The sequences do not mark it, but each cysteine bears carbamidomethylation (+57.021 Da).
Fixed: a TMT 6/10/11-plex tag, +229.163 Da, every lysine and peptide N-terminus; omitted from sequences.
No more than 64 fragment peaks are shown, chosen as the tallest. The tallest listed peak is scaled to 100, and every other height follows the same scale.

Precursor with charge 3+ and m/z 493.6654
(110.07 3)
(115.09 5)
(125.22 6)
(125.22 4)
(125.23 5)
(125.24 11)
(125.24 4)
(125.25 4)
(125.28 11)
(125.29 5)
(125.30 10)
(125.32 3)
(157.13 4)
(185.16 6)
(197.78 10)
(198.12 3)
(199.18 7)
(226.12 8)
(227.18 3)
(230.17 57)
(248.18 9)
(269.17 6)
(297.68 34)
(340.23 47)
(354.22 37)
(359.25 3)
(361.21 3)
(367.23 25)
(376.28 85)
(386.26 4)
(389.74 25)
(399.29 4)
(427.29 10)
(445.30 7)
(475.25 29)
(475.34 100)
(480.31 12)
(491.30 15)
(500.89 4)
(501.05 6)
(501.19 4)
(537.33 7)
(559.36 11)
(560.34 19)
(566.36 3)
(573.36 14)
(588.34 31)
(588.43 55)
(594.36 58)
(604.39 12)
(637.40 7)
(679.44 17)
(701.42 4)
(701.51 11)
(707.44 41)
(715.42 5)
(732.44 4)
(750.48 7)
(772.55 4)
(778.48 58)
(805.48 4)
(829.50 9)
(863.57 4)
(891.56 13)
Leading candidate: HLGGLAIIVK
Probability correct: 99%
PTMs: only the fixed ones
Formula: C64[13C]8H125N15[15N]2O15
Theoretical neutral mass: 1477.9750 Da
Mass error: -0.4 ppm
Explained intensity: 65%
Bond coverage: 9 of 9
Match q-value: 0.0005
Observed mass: 1477.974 Da
Order taken from the database: none
Peaks accounted for: 110.07 imm(H), 199.18 II-CO internal, 227.18 II internal, 230.17 whole tag, 269.17 b3^2, 297.68 b4^2, 354.22 b5^2, 359.25 y1-NH3, 367.23 b1, 376.28 y1, 389.74 b6^2, 475.34 y2, 480.31 b2, 537.33 b3, 566.36 a4, 588.43 y3, 594.36 b4, 679.44 a5, 701.51 y4, 707.44 b5, 750.48 a6, 772.55 y5, 778.48 b6, 863.57 a7, 891.56 b7
Looks chimeric with: MGGLISKPQLDK, 4+, precursor 494.31. Ions: 475.25 b3, 491.30 y2, 588.34 b4, 604.39 y3, 701.42 b5, 732.44 y4, 829.50 y5

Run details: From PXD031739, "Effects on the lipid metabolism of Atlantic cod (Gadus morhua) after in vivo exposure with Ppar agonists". The sample was prepared from Gadus morhua. Liver lysed in urea, trypsin digested, TMT 10-plex labelled, high-pH reversed-phase fractionated into 8 fractions, 2-hour nano-LC gradient, Q Exactive HF. Sample details: material: liver. The proteins had been digested by trypsin. Acquired with HCD fragmentation.